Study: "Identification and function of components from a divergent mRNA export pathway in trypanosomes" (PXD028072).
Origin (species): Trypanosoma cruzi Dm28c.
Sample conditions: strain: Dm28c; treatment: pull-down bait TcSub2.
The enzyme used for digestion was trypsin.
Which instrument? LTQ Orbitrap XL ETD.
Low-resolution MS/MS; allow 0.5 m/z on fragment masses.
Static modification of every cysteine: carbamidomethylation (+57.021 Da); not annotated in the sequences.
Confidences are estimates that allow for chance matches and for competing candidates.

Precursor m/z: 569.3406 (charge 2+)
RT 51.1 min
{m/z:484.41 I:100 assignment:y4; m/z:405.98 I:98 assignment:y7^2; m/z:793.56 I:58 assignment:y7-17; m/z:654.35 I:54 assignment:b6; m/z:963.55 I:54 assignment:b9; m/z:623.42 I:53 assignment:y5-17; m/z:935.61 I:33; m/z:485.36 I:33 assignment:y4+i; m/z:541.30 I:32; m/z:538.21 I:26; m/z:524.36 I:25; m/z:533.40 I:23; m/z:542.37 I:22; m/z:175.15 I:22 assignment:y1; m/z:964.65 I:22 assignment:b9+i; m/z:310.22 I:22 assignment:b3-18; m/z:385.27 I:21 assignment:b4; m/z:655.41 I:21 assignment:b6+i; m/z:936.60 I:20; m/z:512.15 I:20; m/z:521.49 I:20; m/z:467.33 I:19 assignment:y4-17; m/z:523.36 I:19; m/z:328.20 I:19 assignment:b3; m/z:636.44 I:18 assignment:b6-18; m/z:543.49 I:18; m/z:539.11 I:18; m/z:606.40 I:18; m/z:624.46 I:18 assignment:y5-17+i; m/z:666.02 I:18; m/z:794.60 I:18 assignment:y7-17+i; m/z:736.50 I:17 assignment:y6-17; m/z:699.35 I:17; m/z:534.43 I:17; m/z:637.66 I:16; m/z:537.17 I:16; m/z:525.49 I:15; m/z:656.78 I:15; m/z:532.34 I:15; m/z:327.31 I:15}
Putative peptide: (fo)-IGEGIRPLVR
Probability correct: 40%